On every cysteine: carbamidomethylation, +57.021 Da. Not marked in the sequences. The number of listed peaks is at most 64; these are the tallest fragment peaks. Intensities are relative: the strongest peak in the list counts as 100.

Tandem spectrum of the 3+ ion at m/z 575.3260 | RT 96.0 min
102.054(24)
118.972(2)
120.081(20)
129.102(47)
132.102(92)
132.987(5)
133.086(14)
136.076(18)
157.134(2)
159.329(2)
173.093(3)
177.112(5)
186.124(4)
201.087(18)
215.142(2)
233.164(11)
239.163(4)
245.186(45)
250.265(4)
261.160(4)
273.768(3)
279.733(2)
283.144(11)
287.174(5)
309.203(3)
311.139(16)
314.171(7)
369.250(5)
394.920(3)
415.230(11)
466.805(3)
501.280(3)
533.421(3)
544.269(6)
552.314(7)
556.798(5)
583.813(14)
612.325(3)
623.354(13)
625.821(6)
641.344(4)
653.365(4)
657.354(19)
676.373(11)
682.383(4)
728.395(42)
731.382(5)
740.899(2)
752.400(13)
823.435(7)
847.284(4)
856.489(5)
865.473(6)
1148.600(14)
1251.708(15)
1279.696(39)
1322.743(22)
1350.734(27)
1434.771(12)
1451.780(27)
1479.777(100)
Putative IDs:
1. TGKQELAKYFLAELL	99%
Mods: none
Molecular formula: C81H130N18O23
Precursor error: +0.3 ppm
Intensity explained: 76%
Bond coverage: 11 of 14
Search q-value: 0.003
Organism: Mus musculus
Precursor neutral mass: 1722.956 Da
What each peak is:
102.054 → E immonium
120.081 → F immonium
132.102 → y1
136.076 → Y immonium
173.093 → internal AE-CO
186.124 → internal GK
201.087 → internal AE
233.164 → internal FL-CO
245.186 → y2
261.160 → internal FL
283.144 → internal YF-CO
287.174 → b3
311.139 → internal YF
314.171 → internal ELA
415.230 → b4
501.280 → b9-H2O 2+
544.269 → b5
552.314 → internal KYFL
583.813 → b10 2+
657.354 → b6
728.395 → b7
731.382 → b13-H2O 2+
856.489 → b8
1148.600 → b10-H2O
1251.708 → a11
1279.696 → b11
1322.743 → a12
1350.734 → b12
1451.780 → a13
1479.777 → b13

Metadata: Origin (species): Mus musculus. Digestion enzyme: none used. MS/MS acquired on Q Exactive.